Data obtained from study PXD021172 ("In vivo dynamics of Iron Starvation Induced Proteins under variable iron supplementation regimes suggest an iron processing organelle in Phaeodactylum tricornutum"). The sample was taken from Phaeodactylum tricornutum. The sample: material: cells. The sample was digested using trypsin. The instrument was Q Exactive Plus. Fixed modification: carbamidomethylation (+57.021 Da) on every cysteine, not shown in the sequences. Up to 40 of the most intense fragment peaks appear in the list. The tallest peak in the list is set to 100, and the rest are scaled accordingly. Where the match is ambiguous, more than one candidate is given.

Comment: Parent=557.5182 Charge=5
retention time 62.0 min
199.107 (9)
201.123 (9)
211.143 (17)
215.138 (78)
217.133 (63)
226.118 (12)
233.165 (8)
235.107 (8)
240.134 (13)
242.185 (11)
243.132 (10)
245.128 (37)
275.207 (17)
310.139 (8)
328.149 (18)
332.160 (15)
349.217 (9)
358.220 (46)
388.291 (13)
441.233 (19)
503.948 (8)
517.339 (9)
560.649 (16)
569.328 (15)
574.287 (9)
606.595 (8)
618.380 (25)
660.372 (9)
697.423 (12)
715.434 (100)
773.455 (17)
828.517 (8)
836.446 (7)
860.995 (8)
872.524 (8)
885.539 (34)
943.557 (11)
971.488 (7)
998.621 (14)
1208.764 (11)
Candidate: TLFPFSIEKGPDDKPLLGLPTELKK
Conf.: good
Modified residues: none
Intensity explained: 82%
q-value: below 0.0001
Precursor neutral mass: 2782.555 Da
Order not fixed by the main ion series: T1-L2, F3-K9, G10-K14, P15-L16, T21-E22
Fragment ions:
  715.434 y6
  215.138 b2
  217.133 internal-FP-28
  358.220 y6^2
  245.128 internal-FP
  885.539 y8
  618.380 y5
  441.233 internal-LPTE
  328.149 internal-PTE
  211.143 internal-PL
  275.207 y2
  332.160 internal-PFS
  569.328 internal-PTELK
  998.621 y9
  388.291 y3
  697.423 y6-18
  242.185 internal-LK
  1208.764 y11
  243.132 internal-IE
  574.287 internal-PFSIE
  349.217 y6-18^2
  201.123 internal-SI
  199.107 internal-PT
  235.107 internal-FS
  860.995 y16^2
  310.139 internal-PTE-18
  828.517 y7
Further peaks fit a co-eluting peptide: ATAVLLDWVK/2 at m/z 558.33, with y5 660.372, y6 773.455, y7 872.524, y8 943.557